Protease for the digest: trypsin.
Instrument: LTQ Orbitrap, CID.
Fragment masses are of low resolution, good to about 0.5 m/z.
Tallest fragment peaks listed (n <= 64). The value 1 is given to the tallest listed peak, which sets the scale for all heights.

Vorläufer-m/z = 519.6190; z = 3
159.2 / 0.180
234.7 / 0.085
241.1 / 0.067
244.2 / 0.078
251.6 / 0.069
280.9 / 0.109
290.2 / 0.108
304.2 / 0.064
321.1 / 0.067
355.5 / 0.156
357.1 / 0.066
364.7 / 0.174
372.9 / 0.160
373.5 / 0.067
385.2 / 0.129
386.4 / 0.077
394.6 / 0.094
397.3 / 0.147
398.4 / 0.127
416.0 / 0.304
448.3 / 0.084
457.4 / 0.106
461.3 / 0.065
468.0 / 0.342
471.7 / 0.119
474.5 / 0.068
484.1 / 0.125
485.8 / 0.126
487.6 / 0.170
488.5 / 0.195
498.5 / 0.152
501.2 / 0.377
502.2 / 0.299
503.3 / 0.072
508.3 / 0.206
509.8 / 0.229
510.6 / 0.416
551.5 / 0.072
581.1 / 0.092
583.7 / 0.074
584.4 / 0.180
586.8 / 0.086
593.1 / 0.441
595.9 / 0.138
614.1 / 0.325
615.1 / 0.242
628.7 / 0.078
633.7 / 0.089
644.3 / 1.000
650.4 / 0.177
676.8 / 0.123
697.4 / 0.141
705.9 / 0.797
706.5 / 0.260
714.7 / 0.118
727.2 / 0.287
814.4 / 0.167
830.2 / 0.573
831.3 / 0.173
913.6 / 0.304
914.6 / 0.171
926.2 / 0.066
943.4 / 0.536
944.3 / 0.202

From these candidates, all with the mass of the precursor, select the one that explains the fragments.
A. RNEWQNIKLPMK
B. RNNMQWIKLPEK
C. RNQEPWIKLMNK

Choose B, RNNMQWIKLPEK.

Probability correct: 99%
Peak assignments:
614.1 y5
727.2 y6
913.6 y7
457.4 y7++
586.8 y9++
385.2 b3
830.2 b6
416.0 b6++
943.4 b7
593.1 b9++
705.9 b11++
583.7 b9-H2O++
357.1 a3
644.3 b5 or y10++
159.2 W immonium
831.3 b6 M+1
914.6 y7 M+1
944.3 b7 M+1